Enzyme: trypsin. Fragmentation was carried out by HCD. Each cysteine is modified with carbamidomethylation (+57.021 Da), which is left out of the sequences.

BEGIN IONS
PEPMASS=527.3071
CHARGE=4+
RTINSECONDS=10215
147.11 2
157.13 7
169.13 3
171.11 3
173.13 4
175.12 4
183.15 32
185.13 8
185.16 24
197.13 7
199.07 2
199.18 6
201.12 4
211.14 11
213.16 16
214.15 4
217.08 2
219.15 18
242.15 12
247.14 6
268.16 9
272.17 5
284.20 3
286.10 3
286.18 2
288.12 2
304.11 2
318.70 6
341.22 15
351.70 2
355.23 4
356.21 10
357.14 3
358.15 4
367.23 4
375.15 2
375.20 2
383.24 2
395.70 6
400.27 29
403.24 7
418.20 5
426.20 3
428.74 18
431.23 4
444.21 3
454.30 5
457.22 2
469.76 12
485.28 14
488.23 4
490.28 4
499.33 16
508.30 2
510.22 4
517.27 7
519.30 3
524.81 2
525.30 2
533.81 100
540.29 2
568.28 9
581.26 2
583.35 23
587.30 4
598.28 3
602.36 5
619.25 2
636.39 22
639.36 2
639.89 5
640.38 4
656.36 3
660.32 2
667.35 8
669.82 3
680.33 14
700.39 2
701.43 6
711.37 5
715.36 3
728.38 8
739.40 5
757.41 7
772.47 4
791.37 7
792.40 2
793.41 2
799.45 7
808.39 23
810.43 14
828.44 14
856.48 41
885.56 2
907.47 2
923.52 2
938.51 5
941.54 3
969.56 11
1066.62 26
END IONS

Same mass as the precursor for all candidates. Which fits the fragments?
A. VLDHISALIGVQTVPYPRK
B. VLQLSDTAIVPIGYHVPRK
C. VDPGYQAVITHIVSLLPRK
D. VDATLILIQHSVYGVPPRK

Which one? B, VLQLSDTAIVPIGYHVPRK.

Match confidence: 99%
Annotated peaks:
147.11,y1 +K
400.27,y3 +PR
499.33,y4 +V
636.39,y5 +H
318.70,y5++
799.45,y6 +Y
856.48,y7 +G
428.74,y7++
969.56,y8 +I
485.28,y8++
1066.62,y9 +P
533.81,y9++
356.21,y9+++
583.35,y10++ +V
639.89,y11++ +I
213.16,b2 +VL
341.22,b3 +Q
454.30,b4 +L
656.36,b6 +SD
757.41,b7 +T
828.44,b8 +A
383.24,y3-NH3
525.30,y9-NH3++
739.40,b7-H2O
810.43,b8-H2O
923.52,b9-H2O
185.16,a2
157.13,AI-CO internal
169.13,VP-CO internal
171.11,IG internal
173.13,LS-CO internal
183.15,PI-CO internal
185.13,AI internal
197.13,VP internal
199.07,DT-H2O internal
201.12,LS internal
211.14,PI internal
214.15,LQ-CO internal
217.08,DT internal
242.15,LQ internal
268.16,PIG internal
284.20,AIV internal
286.10,SDT-H2O internal
286.18,TAI internal
288.12,DTA internal
304.11,SDT internal
355.23,LQL internal
358.15,GYH internal
367.23,VPIG internal
375.15,SDTA internal
431.23,PIGY internal
444.21,QLSD internal
457.22,GYHV internal
568.28,PIGYH internal
667.35,PIGYHV internal